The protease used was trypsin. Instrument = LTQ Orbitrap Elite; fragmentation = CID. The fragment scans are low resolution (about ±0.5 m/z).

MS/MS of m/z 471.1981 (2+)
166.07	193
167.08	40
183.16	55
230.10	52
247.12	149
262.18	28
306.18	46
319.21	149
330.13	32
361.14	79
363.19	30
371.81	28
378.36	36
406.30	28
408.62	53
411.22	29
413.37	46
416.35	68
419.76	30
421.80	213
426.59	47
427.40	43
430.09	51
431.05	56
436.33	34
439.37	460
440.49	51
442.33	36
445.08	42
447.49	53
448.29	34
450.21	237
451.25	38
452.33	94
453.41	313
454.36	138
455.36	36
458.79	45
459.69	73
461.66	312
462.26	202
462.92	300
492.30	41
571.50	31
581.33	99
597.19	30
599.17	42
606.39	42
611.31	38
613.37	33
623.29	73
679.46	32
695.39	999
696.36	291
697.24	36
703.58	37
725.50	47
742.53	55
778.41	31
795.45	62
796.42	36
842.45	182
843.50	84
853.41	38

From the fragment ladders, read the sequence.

The neutral mass of the precursor (m/z 471.1981, 2+) is 940.382 Da.

y ladder, starting at 19.018 for water plus a proton, read from the C-terminus:
y2 262.18: +243.16 = possibly D + K/Q, or E + N, or G + W, or R + S (order not shown)
y3 319.21: +57.03 = G
y4 450.21: +131.00 = M
y5 581.33: +131.12 = M
y6 695.39: +114.06 = N
y7 842.45: +147.06 = tentatively F, or M(+15.99)
What remains between the final y ion and the whole peptide (MH+)? 98.94 = V

In the b series, reading runs from the N-terminus and begins at a proton (1.007):
b2 247.12: +246.11 = possibly D + M, or F + V, or M(+15.99) + V (order not shown)
b3 361.14: +114.02 = N
b4 492.30: +131.16 = M
b5 623.29: +130.99 = M
b7 795.45: +172.16 = possibly A + T, or D + G (order not shown)
Subtract the last b ion from the whole peptide (MH+, less water): 127.93 = K/Q

Given the precursor mass, the b ion at 795.45 and the y ion at 262.18 break bonds that are 115.23 apart: D

Reading, N- to C-terminus: V(147.06 Da)NMMGD(K/Q) (unresolved stretches are given as masses).

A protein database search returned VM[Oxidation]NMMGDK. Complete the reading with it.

M[Oxidation] weighs 147.035, for the gap of 147.06.
The peptide's calculated mass is 940.382 Da.

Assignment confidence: 0.99
Peak assignments:
262.18 → y2+
319.21 → y3+
450.21 → y4+
581.33 → y5+
695.39 → y6+
842.45 → y7+
421.80 → y7++
247.12 → b2+
361.14 → b3+
492.30 → b4+
623.29 → b5+
795.45 → b7+
462.26 → precursor-H2O++
451.25 → y4+ isotope
696.36 → y6+ isotope
796.42 → b7+ isotope
843.50 → y7+ isotope